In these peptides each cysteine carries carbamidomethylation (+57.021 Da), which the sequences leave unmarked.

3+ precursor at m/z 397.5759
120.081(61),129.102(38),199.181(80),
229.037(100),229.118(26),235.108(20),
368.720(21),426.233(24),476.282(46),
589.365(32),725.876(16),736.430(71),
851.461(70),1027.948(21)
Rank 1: LILDFLNSKK - fairly high
Mods: none; Molecular formula: C56H95N13O15; Theoretical neutral mass: 1189.7071 Da; Explained intensity: 75%; Bonds covered: 4 of 9; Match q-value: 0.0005; Protein's organism: Homo sapiens
Ion assignments: 476.282 is y4, 589.365 is y5, 736.430 is y6, 368.720 is y6++, 851.461 is y7, 426.233 is y7++, 129.102 is y1-H2O, 199.181 is a2, 229.118 is int(LD), 120.081 is immonium F

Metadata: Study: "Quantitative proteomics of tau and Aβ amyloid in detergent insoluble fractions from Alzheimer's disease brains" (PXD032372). Species: Homo sapiens. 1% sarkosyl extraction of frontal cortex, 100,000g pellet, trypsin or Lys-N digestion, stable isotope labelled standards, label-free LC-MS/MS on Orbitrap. Conditions of this sample: material: frontal cortex; clinical group: Alzheimer's disease. Enzyme used for proteolysis: trypsin. Acquisition: HCD on Orbitrap Eclipse.